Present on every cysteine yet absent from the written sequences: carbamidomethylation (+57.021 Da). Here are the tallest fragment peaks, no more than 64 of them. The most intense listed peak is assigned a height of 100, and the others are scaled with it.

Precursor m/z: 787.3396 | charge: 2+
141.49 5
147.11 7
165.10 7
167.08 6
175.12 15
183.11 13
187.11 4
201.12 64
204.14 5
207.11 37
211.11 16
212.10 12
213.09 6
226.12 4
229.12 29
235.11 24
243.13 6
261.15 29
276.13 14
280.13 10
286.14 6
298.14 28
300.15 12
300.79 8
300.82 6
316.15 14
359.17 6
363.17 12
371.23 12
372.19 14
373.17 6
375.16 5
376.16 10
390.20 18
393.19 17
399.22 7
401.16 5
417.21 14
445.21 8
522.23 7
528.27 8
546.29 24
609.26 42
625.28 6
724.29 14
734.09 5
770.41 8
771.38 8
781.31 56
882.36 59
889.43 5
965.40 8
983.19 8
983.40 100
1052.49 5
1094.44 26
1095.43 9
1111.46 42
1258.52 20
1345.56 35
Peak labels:
y1 +R	175.12
y2 +W[Dioxidation]	393.19
y3 +E	522.23
y4 +S	609.26
y5 +D	724.29
y6 +G	781.31
y7 +T	882.36
y8 +T	983.40
y9 +Q	1111.46
y10 +F	1258.52
y11 +S	1345.56
b2 +EV	229.12
b3 +S	316.15
y2-NH3	376.16
y8-H2O	965.40
y9-NH3	1094.44
b2-H2O	211.11
b3-H2O	298.14
b4-H2O	445.21
a2	201.12
int VS	187.11
int SF-CO	207.11
int SF	235.11
int FQ	276.13
int SFQ	363.17
ID: EVSFQTTGDSEW[Dioxidation]R [probable]
PTMs: dioxidation on W12
Theoretical neutral mass: 1572.6692 Da
Explained intensity: 69%
Protein match: Complement component 1 Q subcomponent-binding protein, mitochondrial (C1qbp, O35796)
Residues: 205-217
Neutral mass: 1572.665 Da
Order not shown by the fragments: E1-V2

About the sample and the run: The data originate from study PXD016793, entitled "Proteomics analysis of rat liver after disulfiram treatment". The sample was taken from Rattus norvegicus. The peptides come from proteins digested with trypsin. Mass spectrometer Q Exactive, fragmentation HCD.